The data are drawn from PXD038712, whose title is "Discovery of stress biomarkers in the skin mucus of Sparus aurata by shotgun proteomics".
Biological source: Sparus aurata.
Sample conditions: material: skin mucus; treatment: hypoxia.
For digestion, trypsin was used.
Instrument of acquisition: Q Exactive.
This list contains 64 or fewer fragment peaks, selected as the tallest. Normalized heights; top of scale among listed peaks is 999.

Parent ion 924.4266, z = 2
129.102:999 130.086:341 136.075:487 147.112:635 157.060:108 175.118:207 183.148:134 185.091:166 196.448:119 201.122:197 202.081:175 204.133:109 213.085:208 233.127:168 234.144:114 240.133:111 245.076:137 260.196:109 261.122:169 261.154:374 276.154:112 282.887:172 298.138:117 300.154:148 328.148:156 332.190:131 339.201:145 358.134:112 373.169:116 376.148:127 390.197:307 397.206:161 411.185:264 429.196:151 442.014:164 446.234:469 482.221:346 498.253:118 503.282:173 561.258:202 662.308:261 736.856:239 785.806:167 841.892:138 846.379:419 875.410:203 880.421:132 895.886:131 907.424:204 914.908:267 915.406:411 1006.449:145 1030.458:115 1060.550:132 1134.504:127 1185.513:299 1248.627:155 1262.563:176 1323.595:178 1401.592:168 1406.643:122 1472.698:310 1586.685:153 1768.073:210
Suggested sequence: SNSSPLQQMTFETSYK - high, 99%
PTMs: none
Calculated monoisotopic mass: 1846.8407 Da
Precursor error: -1.1 ppm
Explained intensity: 33%
Backbone bonds with an ion: 9 of 15
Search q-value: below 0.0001
Protein: DNA-directed RNA polymerase subunit (POLR1A, A0A671WQG1)
Protein positions: 1597-1612
Measured neutral mass: 1846.839 Da
Stretches of unproven order: S1-N2, P5-L6, T10-E12, S14-Y15
What each peak is: 129.102 y1-18; 130.086 y1-17; 136.075 imm(Y); 147.112 y1; 202.081 b2; 339.201 internal-PLQ; 358.134 b4-18; 376.148 b4; 397.206 y3; 498.253 y4; 736.856 y12^2; 875.410 y7; 1006.449 y8; 1134.504 y9; 1262.563 y10; 1472.698 y12